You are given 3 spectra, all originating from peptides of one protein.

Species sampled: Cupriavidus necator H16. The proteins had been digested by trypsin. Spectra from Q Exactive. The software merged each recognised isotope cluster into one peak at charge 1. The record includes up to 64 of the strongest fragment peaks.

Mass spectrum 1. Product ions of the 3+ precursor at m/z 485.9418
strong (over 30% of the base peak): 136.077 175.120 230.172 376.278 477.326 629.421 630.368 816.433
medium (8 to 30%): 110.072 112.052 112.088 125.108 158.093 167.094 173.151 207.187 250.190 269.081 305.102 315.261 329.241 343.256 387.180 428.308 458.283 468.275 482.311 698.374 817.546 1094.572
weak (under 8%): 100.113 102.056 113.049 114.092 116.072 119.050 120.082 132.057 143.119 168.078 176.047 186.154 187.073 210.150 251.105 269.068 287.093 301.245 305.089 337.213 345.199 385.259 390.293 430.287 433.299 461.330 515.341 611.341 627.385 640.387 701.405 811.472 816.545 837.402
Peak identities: 136.077 [immonium Y]; 230.172 [cleaved tag]; 301.245 [a1]; 329.241 [b1]; 376.278 [y1]; 428.308 [b2]; 477.326 [y2]; 515.341 [b3]; 630.368 [b4]; 640.387 [y3]; 701.405 [b5]; 816.433 [b6]
Shortlist:
* [TMT6plex]-VVSDADYTK[TMT6plex] | almost certain

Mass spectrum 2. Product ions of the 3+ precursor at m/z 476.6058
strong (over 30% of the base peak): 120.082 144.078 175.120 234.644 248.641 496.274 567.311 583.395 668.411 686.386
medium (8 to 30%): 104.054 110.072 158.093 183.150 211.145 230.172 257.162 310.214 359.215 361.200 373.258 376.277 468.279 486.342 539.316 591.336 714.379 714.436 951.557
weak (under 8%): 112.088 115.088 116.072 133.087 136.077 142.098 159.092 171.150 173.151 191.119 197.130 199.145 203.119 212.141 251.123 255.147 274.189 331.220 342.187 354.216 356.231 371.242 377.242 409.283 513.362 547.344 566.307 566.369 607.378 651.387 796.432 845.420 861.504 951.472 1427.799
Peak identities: 104.054 [immonium M]; 110.072 [immonium H]; 112.088 [immonium R-17]; 120.082 [immonium F]; 158.093 [y1-17]; 171.150 [internal VV-28]; 175.120 [y1]; 183.150 [internal PI-28]; 199.145 [internal VV]; 211.145 [internal PI]; 230.172 [cleaved tag]; 248.641 [b2^2+]; 257.162 [y2-17]; 274.189 [y2]; 310.214 [internal PIV]; 331.220 [a1]; 342.187 [internal MPI]; 356.231 [y3-17]; 359.215 [b1]; 373.258 [y3]; 409.283 [internal PIVV]; 468.279 [a2]; 486.342 [y4]; 496.274 [b2]; 539.316 [a3]; 566.369 [y5-17]; 567.311 [b3]; 583.395 [y5]; 686.386 [a4]; 714.379 [b4]; 714.436 [y6]; 845.420 [b5]; 861.504 [y7]
Shortlist:
* [TMT6plex]-EHAFMPIVVR | almost certain

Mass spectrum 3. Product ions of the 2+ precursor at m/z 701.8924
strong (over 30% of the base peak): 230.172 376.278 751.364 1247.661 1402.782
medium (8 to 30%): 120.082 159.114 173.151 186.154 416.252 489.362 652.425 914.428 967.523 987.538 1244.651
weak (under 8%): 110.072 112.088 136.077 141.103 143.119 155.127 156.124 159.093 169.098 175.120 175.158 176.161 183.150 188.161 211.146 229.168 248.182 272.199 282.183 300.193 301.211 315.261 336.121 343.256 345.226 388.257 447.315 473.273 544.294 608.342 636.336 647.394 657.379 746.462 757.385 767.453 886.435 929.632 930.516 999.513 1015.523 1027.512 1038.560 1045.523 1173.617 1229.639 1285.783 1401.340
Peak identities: 136.077 [immonium Y]; 159.093 [immonium W]; 230.172 [cleaved tag]; 336.121 [internal GYD]; 376.278 [y1]; 388.257 [a1]; 416.252 [b1]; 473.273 [b2]; 489.362 [y2]; 608.342 [a3]; 636.336 [b3]; 652.425 [y3]; 751.364 [b4]; 767.453 [y4]; 886.435 [a5]; 914.428 [b5]; 930.516 [y5]; 987.538 [y6]; 999.513 [a6]; 1027.512 [b6]; 1402.782 [prec]
Shortlist:
* [TMT6plex]-WGYDYLK[TMT6plex] | almost certain

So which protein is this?
Cytochrome c oxidase subunit 2 (ctaC, Q0KES8).

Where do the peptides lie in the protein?
WGYDYLK (142-148), EHAFMPIVVR (246-255), VVSDADYTK (256-264).

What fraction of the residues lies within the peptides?
Of the 420 residues in the protein, the peptides cover 26, or 6%.